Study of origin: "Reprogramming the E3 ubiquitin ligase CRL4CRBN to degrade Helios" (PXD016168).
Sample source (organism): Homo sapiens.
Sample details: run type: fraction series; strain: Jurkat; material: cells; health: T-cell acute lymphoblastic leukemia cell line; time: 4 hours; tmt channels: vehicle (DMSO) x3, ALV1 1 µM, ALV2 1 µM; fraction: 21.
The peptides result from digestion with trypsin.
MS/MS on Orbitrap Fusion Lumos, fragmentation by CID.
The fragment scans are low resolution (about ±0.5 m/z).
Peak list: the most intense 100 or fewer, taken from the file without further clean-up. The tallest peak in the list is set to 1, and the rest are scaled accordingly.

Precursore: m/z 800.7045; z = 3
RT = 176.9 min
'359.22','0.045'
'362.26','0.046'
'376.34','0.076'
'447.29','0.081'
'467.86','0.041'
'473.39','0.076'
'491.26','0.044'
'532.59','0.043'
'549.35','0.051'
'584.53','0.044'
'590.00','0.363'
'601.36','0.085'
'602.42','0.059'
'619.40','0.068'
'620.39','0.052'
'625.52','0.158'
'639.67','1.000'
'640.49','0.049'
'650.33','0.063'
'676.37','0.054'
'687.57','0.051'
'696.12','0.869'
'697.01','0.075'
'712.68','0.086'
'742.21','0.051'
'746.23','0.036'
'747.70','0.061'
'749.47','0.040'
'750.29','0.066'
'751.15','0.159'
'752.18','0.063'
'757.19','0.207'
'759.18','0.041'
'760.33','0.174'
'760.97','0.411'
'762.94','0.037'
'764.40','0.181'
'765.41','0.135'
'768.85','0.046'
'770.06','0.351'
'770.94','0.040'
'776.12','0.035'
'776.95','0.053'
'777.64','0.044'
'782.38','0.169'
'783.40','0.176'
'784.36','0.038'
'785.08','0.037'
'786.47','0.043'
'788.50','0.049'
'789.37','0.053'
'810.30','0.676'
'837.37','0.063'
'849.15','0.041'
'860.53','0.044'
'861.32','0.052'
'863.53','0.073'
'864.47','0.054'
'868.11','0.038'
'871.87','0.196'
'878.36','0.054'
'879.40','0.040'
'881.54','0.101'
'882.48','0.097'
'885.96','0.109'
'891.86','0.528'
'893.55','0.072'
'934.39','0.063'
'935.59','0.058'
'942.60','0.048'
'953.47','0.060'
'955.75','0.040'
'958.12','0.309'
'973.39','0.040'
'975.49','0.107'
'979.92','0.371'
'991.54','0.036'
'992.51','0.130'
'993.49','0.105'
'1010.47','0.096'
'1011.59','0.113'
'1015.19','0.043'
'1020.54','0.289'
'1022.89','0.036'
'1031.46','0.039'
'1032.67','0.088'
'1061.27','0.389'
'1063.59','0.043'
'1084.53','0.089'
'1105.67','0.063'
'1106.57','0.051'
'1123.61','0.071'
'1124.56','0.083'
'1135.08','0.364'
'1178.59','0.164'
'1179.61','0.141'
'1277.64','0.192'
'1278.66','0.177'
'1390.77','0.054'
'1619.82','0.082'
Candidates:
1. (+229.16)-ELGM(+15.99)EEEDVIEVYQEQTGG 90%
Modified residues: a TMT 6/10/11-plex tag on the N-terminus and oxidation on M4
Formula: C98[13C]4H159N22[15N]O41S
Theoretical neutral mass: 2399.0889 Da
Identified fragments: 362.26 y4, 491.26 y5, 619.40 y6, 782.38 y7, 881.54 y8, 1010.47 y9, 1123.61 y10, 359.22 b1, 676.37 b4, 934.39 b6, 1063.59 b7, 1178.59 b8, 590.00 b8²⁺, 1277.64 b9, 639.67 b9²⁺, 1390.77 b10, 696.12 b10²⁺, 760.33 b11²⁺, 810.30 b12²⁺, 891.86 b13²⁺, 601.36 y6-H2O, 764.40 y7-H2O, 863.53 y8-H2O, 992.51 y9-H2O, 993.49 y9-H2O M+1, 1179.61 b8 M+1, 1278.66 b9 M+1